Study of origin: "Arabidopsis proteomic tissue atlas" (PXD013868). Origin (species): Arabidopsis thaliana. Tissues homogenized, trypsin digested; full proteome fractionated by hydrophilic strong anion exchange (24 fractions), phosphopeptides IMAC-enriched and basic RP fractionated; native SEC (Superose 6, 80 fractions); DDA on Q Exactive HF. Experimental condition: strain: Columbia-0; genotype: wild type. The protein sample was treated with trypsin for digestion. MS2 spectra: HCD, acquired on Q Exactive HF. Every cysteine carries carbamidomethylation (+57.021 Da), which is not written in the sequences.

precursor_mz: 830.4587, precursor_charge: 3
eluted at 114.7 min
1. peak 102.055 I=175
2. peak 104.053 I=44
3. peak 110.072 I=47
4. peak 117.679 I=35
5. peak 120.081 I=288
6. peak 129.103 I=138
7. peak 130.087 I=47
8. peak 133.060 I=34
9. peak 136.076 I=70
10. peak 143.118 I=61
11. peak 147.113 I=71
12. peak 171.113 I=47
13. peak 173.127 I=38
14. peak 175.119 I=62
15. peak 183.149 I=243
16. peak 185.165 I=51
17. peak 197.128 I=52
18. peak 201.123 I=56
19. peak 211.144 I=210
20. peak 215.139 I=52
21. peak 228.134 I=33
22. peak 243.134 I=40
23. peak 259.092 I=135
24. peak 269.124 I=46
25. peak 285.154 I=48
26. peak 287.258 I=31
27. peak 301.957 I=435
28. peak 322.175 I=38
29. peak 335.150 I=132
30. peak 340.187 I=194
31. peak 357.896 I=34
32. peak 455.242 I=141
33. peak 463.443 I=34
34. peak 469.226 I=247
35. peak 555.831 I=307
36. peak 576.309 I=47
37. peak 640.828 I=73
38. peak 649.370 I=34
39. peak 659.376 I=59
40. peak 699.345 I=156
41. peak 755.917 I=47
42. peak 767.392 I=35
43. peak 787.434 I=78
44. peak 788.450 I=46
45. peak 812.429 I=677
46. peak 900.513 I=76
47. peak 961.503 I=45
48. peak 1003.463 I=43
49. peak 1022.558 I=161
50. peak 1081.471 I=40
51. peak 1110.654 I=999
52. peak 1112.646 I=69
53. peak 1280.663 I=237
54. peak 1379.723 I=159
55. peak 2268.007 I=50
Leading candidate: RGDLGAELPIEEVPLLQEEIIR, very strong
Modified residues: none
Molecular formula: C110H185N29O36
Precursor error: +0.2 ppm
Bonds covered: 11 of 21
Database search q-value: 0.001
Protein match: Plastidial pyruvate kinase 3, chloroplastic (PKP3, Q93Z53)
Neutral mass: 2488.354 Da
Termini: one end was not made by the enzyme
Residues whose order the peaks leave open: R1-E7, P14-L15, E18-I21
Peak identities: y1 (175.119), y5 (659.376), y6 (787.434), y7 (900.513), y9 (1110.654), y9(2+) (555.831), b7 (699.345), b8 (812.429), b9(2+) (455.242), b10 (1022.558), b11(2+) (576.309), b12 (1280.663), b12(2+) (640.828), b13 (1379.723), internal LG-CO (143.118), internal LG (171.113), internal LP-CO (183.149), internal VP (197.128), internal LP (211.144), internal EL-CO (215.139), internal EL (243.134), internal EE (259.092), internal ELP-H2O (322.175), internal ELP (340.187), immonium E (102.055)